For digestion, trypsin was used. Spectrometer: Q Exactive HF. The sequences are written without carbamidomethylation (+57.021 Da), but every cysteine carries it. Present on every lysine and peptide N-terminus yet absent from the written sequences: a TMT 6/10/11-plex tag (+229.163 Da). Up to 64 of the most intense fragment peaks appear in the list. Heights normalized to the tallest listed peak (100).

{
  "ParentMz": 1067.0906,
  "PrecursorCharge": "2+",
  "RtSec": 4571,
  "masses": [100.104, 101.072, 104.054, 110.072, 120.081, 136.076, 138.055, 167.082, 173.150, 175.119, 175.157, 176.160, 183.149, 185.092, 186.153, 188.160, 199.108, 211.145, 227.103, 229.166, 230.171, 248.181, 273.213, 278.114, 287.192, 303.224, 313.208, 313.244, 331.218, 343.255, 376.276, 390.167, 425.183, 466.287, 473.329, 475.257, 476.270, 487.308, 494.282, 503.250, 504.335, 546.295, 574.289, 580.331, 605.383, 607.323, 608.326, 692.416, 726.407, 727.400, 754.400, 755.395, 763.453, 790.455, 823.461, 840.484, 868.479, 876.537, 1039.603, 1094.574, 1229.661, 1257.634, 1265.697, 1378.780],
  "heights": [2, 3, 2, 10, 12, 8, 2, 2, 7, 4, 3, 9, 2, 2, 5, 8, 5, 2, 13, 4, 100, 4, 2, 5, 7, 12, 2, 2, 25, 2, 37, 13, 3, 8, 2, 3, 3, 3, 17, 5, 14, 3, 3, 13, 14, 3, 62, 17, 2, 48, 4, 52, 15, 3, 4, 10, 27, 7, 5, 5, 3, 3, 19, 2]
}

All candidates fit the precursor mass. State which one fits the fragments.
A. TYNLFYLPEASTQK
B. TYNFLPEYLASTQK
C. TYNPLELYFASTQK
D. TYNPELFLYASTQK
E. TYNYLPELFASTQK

TYNFLPEYLASTQK, option B. Count of matched b and y ions: 10 for A, 16 for B, 8 for C, 10 for D and 8 for E.

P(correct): 99%
Marked peaks:
101.072 immonium Q
120.081 immonium F
136.076 immonium Y
183.149 int. LP-CO
199.108 int. PE-CO
211.145 int. LP
227.103 int. PE
230.171 tag ion
278.114 int. YN
303.224 a1
331.218 b1
376.276 y1
390.167 int. PEY
425.183 int. YNF
466.287 a2
476.270 b2-H2O
487.308 y2-NH3
494.282 b2
503.250 int. LPEY
504.335 y2
574.289 int. PEYLA
580.331 a3
605.383 y3
608.326 b3
692.416 y4
727.400 a4
755.395 b4
763.453 y5
840.484 a5
868.479 b5
876.537 y6
1039.603 y7
1094.574 b7
1257.634 b8
1265.697 y9
1378.780 y10